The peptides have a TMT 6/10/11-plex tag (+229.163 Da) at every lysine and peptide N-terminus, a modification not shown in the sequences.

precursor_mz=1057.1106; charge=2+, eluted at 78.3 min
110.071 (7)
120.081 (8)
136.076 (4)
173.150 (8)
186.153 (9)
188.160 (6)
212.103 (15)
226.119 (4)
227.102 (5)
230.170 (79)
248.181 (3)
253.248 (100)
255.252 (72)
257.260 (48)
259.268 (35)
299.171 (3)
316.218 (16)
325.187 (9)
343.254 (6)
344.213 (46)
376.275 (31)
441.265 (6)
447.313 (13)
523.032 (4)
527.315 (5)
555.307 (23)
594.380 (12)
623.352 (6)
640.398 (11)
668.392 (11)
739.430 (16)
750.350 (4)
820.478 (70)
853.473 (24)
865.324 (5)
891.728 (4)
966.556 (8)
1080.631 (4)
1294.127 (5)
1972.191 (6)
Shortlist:
1. NPNLANLLVDPEFAK (confidence 99%)
Modified residues: only the fixed ones | Chemical formula: C91[13C]8H159N21[15N]2O27 | Precursor error: +3.9 ppm | Explained intensity: 53% | Bonds covered: 11 of 14
Interpreted peaks:
110.071 (7) [?]
120.081 (8) [F immonium]
136.076 (4) [?]
173.150 (8) [?]
186.153 (9) [?]
188.160 (6) [?]
212.103 (15) [?]
226.119 (4) [?]
227.102 (5) [?]
230.170 (79) [cleaved tag]
248.181 (3) [?]
253.248 (100) [?]
255.252 (72) [?]
257.260 (48) [?]
259.268 (35) [?]
299.171 (3) [internal NLA]
316.218 (16) [a1]
325.187 (9) [internal PNL]
343.254 (6) [?]
344.213 (46) [b1]
376.275 (31) [y1]
441.265 (6) [b2]
447.313 (13) [y2]
523.032 (4) [?]
527.315 (5) [a3]
555.307 (23) [b3]
594.380 (12) [y3]
623.352 (6) [internal PNLANL]
640.398 (11) [a4]
668.392 (11) [b4]
739.430 (16) [b5]
750.350 (4) [?]
820.478 (70) [y5]
853.473 (24) [b6]
865.324 (5) [?]
891.728 (4) [?]
966.556 (8) [b7]
1080.631 (4) [?]
1294.127 (5) [?]
1972.191 (6) [?]

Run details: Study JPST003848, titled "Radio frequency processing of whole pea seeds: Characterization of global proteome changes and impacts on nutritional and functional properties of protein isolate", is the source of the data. Source species: Lathyrus oleraceus subsp. oleraceus. For digestion, trypsin was used. The instrument was Q Exactive.